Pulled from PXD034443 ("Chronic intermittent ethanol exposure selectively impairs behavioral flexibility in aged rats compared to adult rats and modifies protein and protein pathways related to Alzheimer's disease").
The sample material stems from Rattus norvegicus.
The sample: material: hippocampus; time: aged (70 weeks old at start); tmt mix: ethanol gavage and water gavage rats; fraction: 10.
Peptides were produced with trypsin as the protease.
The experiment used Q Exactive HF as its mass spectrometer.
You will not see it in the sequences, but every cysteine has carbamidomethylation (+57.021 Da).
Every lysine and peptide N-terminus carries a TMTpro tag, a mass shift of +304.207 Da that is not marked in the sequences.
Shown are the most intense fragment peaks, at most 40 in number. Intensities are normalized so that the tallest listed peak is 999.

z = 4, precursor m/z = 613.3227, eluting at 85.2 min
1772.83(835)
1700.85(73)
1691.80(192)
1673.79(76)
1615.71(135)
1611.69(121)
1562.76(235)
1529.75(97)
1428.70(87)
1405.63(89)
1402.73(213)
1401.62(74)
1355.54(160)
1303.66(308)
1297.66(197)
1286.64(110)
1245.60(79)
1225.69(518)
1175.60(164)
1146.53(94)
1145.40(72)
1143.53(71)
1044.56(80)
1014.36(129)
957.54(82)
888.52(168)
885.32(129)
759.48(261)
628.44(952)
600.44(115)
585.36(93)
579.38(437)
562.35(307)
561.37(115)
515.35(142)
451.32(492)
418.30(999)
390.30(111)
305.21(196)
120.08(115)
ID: LPLMECVQMTQDVQK, carrying a sodium ion in place of a proton (+21.982 Da) at an undetermined site
Match confidence: fairly confident
Next best: nothing close
Source protein: ATP-dependent 6-phosphofructokinase, platelet type (Pfkp, P47860) | Location: 355-369 | Taxon: Rattus norvegicus
Annotated peaks: 305.21 cleaved tag, 390.30 a1, 418.30 b1, 451.32 y1, 515.35 b2, 561.37 y2-H2O, 562.35 y2-NH3, 579.38 y2, 600.44 a3, 628.44 b3, 759.48 b4, 888.52 b5, 1044.56 y6, 1175.60 y7, 1286.64 y8-NH3, 1303.66 y8, 1402.73 y9, 1562.76 y10, 1673.79 y11-H2O, 1691.80 y11, 1772.83 b12